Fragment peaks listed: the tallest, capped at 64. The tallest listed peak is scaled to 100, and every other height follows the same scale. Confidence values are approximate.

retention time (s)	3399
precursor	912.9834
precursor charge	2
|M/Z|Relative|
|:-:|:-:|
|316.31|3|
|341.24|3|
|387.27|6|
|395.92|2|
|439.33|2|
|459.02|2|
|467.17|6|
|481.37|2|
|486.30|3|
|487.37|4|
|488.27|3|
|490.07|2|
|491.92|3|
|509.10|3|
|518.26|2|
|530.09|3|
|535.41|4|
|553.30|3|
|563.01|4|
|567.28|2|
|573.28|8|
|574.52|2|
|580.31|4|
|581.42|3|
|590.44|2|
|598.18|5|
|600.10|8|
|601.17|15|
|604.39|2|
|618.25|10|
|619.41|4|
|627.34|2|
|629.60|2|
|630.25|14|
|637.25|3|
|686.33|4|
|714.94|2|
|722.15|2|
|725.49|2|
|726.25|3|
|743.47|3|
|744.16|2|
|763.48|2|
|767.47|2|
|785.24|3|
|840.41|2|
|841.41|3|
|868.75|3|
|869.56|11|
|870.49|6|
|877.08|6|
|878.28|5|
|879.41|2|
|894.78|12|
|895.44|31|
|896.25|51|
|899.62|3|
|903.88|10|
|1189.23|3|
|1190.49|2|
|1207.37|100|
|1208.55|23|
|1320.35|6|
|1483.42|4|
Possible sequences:
1) QNVYIPGSNATLTNAAGK[+6.0201] | 75%
Measured neutral mass: 1823.952 Da
Fragment ions: y13 at 1207.37, y14 at 1320.35, y15 at 1483.42, b5 at 618.25, b6 at 714.94, y13-H2O at 1189.23, y13-NH3 at 1190.49, b5-H2O at 600.10, b5-NH3 at 601.17, a7 at 744.16, p-H2O 2+ at 903.88, b5 isotope at 619.41, y13 isotope at 1208.55

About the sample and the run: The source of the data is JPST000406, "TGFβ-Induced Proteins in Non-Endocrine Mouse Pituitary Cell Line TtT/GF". Sample origin: Mus musculus. Experimental condition: strain: TtT/GF; material: cultured cells; silac mix: vehicle (light) and SB431542 TGFβ receptor I inhibitor (heavy); fraction: fraction 21. The sample was digested using trypsin. The instrument was LTQ Orbitrap. Low-resolution MS/MS; allow 0.5 m/z on fragment masses.